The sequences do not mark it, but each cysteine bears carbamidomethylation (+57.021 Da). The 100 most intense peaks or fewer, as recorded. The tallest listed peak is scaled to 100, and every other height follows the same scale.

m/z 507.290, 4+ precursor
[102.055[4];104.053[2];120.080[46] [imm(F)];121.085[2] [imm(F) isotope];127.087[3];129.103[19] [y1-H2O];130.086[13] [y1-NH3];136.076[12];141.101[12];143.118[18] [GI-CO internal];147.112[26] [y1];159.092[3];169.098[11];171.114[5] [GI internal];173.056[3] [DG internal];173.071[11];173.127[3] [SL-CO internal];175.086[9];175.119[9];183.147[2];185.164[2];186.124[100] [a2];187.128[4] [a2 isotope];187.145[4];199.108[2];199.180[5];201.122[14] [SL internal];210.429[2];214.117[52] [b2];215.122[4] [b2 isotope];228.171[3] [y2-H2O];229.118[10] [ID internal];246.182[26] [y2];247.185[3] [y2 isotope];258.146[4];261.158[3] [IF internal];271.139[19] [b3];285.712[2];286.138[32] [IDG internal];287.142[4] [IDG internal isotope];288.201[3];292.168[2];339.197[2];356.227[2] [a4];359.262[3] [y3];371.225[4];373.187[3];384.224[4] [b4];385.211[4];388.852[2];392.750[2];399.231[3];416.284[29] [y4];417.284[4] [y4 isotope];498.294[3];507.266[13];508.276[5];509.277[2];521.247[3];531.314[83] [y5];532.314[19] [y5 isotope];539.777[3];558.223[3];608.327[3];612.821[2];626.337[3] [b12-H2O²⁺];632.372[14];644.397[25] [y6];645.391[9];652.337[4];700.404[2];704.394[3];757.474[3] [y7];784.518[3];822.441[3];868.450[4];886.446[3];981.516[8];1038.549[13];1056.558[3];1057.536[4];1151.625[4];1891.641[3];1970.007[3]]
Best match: NVGIGKDHTIFSLIDGLVK
ID confidence: near certain, 99%
Formula: C92H152N24O27
Bonds covered: 10 of 18
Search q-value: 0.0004
Observed mass: 2025.131 Da
Order not fixed by the main ion series: N1-V2, G5-S12

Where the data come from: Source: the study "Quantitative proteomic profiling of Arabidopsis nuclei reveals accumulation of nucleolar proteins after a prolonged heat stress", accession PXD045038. In terms of species, the sample is from Arabidopsis thaliana. Experimental condition: strain: Col-0; material: seedling nuclei; time: 15-day-old seedlings; medium: MS medium with 1% sucrose; extract: nuclear protein extract. Protease used: trypsin. The peptides were measured on Q Exactive Plus.